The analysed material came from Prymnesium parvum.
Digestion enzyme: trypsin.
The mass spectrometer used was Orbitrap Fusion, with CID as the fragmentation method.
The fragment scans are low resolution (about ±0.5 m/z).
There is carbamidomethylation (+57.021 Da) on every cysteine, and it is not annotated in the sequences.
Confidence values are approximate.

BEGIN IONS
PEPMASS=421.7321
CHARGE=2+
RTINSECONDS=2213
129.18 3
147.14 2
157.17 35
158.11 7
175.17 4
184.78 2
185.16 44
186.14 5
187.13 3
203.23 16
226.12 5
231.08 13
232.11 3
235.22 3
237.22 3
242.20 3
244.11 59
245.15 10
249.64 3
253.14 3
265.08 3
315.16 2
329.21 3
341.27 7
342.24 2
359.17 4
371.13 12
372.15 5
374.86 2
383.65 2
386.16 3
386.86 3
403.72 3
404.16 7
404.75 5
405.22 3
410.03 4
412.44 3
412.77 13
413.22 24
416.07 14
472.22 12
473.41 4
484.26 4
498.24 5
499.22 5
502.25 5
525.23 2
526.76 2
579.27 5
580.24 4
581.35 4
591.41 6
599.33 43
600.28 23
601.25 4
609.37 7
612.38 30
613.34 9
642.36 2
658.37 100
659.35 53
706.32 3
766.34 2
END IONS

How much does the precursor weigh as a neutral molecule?
841.450 Da, i.e. (m/z − 1.00728) × 2.

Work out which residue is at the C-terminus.
Lysine [K].

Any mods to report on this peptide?
No, there is none to report.

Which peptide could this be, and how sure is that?
ALGEIDPK 99%

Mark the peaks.
y1: 147.14
a2: 157.17
b2: 185.16
y2-H2O: 226.12
b3: 242.20
y2: 244.11
y3: 359.17
b4: 371.13
parent-H2O^2: 412.77
y4: 472.22
y4 M+1: 473.41
b5: 484.26
b6: 599.33
y6: 658.37
y6 M+1: 659.35